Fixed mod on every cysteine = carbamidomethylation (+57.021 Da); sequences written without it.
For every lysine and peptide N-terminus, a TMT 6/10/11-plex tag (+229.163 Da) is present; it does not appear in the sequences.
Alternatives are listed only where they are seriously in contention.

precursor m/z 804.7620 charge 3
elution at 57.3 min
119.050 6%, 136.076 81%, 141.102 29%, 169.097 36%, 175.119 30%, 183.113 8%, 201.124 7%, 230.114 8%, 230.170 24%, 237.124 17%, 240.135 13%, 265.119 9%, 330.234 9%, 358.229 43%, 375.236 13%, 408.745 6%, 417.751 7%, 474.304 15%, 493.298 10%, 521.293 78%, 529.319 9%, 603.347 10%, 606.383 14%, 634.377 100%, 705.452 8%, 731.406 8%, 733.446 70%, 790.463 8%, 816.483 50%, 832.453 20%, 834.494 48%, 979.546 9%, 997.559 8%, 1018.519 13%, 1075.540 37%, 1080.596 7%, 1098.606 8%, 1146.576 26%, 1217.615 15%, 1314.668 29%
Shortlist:
- QYLVTYTPAAGGETQEVTVR [0.99]
Precursor mass error: +4.4 ppm
Source protein: Collagen alpha-1(XII) chain (Col12a1, Q60847)
Position in protein: 843-862
Organism: Mus musculus
Stretches of unproven order: G12-E13, T18-V19
Labelled peaks:
634.377: b3
136.076: immonium Y
521.293: b2
733.446: b4
816.483: b5-H2O
834.494: b5
358.229: b1
1075.540: y10
169.097: internal PA
175.119: y1
1314.668: y13
141.102: internal PA-CO
1146.576: y11
230.170: intact tag
832.453: y7
237.124: internal TY-CO
474.304: y4
1217.615: y12
606.383: a3
375.236: y3
240.135: internal PAA
1018.519: y9
603.347: y5
493.298: a2
979.546: b6-H2O
330.234: a1
265.119: internal TY
230.114: internal TQ
1098.606: b7
731.406: y6
997.559: b6
705.452: a4
183.113: internal VT-H2O
201.124: internal VT
1080.596: b7-H2O

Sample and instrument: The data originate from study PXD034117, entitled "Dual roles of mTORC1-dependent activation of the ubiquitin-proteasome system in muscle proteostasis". The material is from Mus musculus. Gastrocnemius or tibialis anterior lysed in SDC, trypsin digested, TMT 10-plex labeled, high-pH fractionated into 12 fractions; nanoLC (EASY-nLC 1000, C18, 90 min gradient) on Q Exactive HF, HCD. Recorded for this sample: material: skeletal muscle. The sample was digested using trypsin. Tandem mass spectra were obtained on Q Exactive HF.